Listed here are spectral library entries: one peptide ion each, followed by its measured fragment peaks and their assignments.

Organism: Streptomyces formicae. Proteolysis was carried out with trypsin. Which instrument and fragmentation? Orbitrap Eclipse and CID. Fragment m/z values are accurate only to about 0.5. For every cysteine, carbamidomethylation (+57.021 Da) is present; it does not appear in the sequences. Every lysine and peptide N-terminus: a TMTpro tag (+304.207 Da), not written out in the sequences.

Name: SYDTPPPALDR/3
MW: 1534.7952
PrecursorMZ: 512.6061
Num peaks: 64
238.1 4
255.2 4
290.2 7 y2
291.1 5
327.1 7
329.1 4
334.7 8 y6²⁺
335.2 7
335.7 4
352.1 7
353.1 8
355.0 5
371.1 28
372.1 6
378.2 6
383.2 100 y7²⁺
383.7 90
384.2 14
386.1 16 y3-NH3 or b4²⁺
386.6 12
398.2 10
399.1 4
406.1 11
411.7 17
412.2 8
416.2 17
424.2 20
425.7 54 b5-H2O²⁺
426.2 29
426.6 7
433.7 8 y8²⁺
434.6 17 b5²⁺
442.2 10
477.2 10
483.3 9 b6²⁺
485.2 13
487.1 10
490.3 10
492.2 63
495.2 68
496.3 13
498.2 38
500.8 7
503.7 52
504.3 18
506.8 39 precursor-H2O³⁺
571.4 12 y5
572.3 7
668.3 49 y6
669.3 33
670.3 19
671.3 6
706.3 8
706.6 4
707.3 10
727.3 4
753.4 5 b4-H2O
765.4 16 y7
766.4 15
771.4 53 b4
772.4 32 b4 13C
773.2 5
850.4 4 b5-H2O
854.4 4
ID confidence: 0.99

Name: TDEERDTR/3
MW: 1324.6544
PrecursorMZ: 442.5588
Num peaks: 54
175.1 2
259.1 1
274.1 4 y4²⁺
276.1 52 y2
277.1 5
330.1 1
338.6 22 y5²⁺
339.2 3
370.7 1
371.2 1
378.1 1
378.7 2
390.2 1
391.1 1
394.1 2
401.2 4
403.2 18 y6²⁺
403.7 5
407.4 3
407.8 15
410.8 3
411.7 2
414.3 3
416.7 1
424.7 3
425.2 4
427.5 2
428.0 2
431.1 1
433.7 9
434.2 2
436.2 2
436.5 2
436.9 1
489.7 2
521.3 12 b2
522.3 2 b2 13C
525.2 2
525.8 100 b6²⁺
526.3 33
530.2 4
531.5 1
547.2 1
576.8 1
583.2 3
583.8 1
584.9 2
585.3 3
585.6 2
586.0 2
586.4 3
618.3 1
650.3 13 b3
651.3 2 b3 13C
ID confidence: 0.99

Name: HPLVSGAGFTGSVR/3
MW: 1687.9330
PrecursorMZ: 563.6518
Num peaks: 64
270.2 6 b2²⁺
312.7 44
313.3 6
326.6 32 b3²⁺
327.2 6
362.2 6 y7²⁺
376.2 47 b4²⁺
376.8 8
410.7 8
418.3 12 y4
419.8 21 b5²⁺
439.2 12
439.8 3
442.2 33 b1
443.3 3 b1 13C
448.2 19 b6²⁺
448.8 4
451.3 5
469.8 9 y10²⁺
483.9 49 b7²⁺
503.3 5
510.8 14 y11-NH3²⁺ or y11-H2O²⁺
511.2 33 a2
512.3 24
512.8 6
516.3 3
519.3 17 y5
520.0 3
520.8 3
528.7 100
537.1 3
537.6 9
542.8 3
551.9 10
554.8 10
557.6 6
571.9 5
585.9 5 b9²⁺
586.3 3
620.3 3
624.3 18
624.8 8 y13²⁺
627.4 4
636.3 7 b10²⁺
636.8 4
652.3 7 b3
666.4 8 y6
667.3 3 y6 13C
708.4 4 b12²⁺
723.4 33 y7
724.3 8 y7 13C
767.3 6
794.4 12 y8
851.4 19 y9
852.4 5 y9 13C
938.4 34 y10
939.4 12 y10 13C
965.6 5
966.6 3
969.7 6
970.6 6
971.6 5
1037.5 21 y11
1038.5 8 y11 13C
ID confidence: 0.99

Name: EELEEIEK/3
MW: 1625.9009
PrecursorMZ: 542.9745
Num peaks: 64
243.1 3
245.0 2
246.2 2
259.1 2
281.7 5
290.7 3 y2²⁺
321.2 29
333.1 3
336.2 6
338.6 2
347.2 10 y3²⁺
347.8 3
354.2 1
388.2 2
388.5 2
402.8 3
403.3 6
409.0 4
411.8 6 y4²⁺
412.3 2
450.2 4
451.3 59 y1
452.2 10 y1 13C
453.1 3
467.7 25
468.3 9
469.1 5
469.7 5
476.8 3
482.2 9
482.8 9
497.1 3
498.3 3
498.9 2
499.2 2
507.2 6
510.2 8
510.8 4
513.1 3
515.2 5
523.8 5
524.3 100 b6²⁺
525.0 79
526.3 6
533.1 3
533.7 9
534.2 17
560.9 13
562.4 6 y2-H2O
579.3 3
580.4 80 y2
581.3 15 y2 13C
588.9 50 b7²⁺
589.4 10
675.4 1
676.4 5
693.4 6 y3
750.3 5
752.3 2
805.5 9 b4 or y4-NH3
839.4 2
934.5 38 b5
935.5 14 b5 13C
1047.6 3 b6
ID confidence: 0.99